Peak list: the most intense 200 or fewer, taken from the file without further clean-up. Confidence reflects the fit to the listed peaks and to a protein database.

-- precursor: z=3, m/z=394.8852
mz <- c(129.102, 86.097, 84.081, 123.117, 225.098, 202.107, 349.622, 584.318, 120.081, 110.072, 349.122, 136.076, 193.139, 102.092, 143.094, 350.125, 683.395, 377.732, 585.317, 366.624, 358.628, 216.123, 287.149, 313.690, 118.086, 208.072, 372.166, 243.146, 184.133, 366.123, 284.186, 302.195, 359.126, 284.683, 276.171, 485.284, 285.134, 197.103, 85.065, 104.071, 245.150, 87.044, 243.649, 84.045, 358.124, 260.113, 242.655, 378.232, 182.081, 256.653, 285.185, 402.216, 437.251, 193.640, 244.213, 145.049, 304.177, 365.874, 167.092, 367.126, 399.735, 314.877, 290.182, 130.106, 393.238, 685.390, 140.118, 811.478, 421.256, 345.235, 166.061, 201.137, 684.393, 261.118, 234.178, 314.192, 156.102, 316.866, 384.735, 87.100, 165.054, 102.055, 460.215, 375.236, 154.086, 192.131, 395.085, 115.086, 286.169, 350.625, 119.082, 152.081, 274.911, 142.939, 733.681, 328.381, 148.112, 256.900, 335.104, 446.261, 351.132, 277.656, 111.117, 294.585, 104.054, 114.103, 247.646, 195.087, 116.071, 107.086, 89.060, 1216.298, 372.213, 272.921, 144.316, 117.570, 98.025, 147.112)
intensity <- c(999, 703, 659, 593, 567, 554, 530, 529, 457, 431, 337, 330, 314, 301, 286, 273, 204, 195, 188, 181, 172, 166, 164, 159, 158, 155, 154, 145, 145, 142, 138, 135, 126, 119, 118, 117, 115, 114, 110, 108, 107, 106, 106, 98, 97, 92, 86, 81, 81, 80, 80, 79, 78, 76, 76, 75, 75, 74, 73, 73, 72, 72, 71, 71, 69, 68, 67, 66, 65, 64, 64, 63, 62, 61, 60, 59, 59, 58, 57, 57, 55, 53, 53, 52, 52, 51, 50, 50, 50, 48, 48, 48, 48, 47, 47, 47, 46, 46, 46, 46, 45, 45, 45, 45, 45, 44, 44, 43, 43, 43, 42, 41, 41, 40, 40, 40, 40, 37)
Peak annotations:
mz,ion
182.081,y1 +Y
437.251,y3 +RV
584.318,y4 +F
683.395,y5 +V
811.478,y6 +K
365.874,y8^3 +HF
225.098,b2 +SH
372.166,b3 +F
197.103,a2
375.236,int. FKV
84.081,imm. K-NH3
110.072,imm. H
120.081,imm. F
136.076,imm. Y
585.317,y4 13C
684.393,y5 13C
What it could be:
1. SHFKVFRVY: 0.99
Molecular formula: C58H83N15O12
Calculated monoisotopic mass: 1181.6346 Da
Error: -0.7 ppm
Intensity explained: 25%
Organism: Homo sapiens
Measured neutral mass: 1181.634 Da
Order not fixed by the main ion series: R7-V8

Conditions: Species of origin: Homo sapiens. Sample details: material: kidney tumour tissue; clinical group: renal cell carcinoma; extract: HLA class I immunopeptides (W6/32 immunoprecipitation); fraction: 3. Note that the peptides were measured with no protease digestion. Instrument for these spectra: Q Exactive HF.